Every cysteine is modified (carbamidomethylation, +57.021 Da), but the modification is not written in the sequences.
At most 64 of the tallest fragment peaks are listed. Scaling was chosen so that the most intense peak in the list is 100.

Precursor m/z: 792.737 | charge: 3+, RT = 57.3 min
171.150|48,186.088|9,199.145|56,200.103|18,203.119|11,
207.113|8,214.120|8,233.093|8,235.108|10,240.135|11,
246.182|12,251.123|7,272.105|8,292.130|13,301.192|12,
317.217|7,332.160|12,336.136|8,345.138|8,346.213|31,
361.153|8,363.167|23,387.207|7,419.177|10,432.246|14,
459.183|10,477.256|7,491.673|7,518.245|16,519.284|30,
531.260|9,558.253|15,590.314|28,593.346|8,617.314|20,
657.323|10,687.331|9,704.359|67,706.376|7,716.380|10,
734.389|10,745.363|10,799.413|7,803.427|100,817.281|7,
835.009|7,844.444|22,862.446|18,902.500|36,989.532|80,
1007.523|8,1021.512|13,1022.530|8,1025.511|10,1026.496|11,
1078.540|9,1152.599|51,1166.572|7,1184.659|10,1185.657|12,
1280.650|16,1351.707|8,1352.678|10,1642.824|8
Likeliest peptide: VVFMGTVGAYAQYSVVNASDAVK - confident
Molecular formula: C107H166N26O33S
Explained intensity: 74%
Bonds covered: 17 of 22
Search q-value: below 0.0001
Ion assignments: y2 at 246.18; y3 at 317.22; y4 at 432.25; y5 at 519.28; y6 at 590.31; y7 at 704.36; y8 at 803.43; y9 at 902.50; y10 at 989.53; y11 at 1152.60; y12 at 1280.65; y13 at 1351.71; y16 at 1642.82; b2 at 199.15; b3 at 346.21; b4 at 477.26; b7 at 734.39; b9 at 862.45; b10 at 1025.51; y7-NH3 at 687.33; b6-H2O at 617.31; b7-H2O at 716.38; b9-H2O at 844.44; b11-H2O at 1078.54; a2 at 171.15; int NA at 186.09; int AQ at 200.10; int AY-CO at 207.11; int VN at 214.12; int AY at 235.11; int QY at 292.13; int FMG at 336.14; int ASDA at 345.14; int YAQ at 363.17

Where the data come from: In terms of species, the sample is from Fusarium graminearum. Sample conditions: extract: stress granule-enriched fraction. Protease: trypsin. Mass spectrometer used: Q Exactive.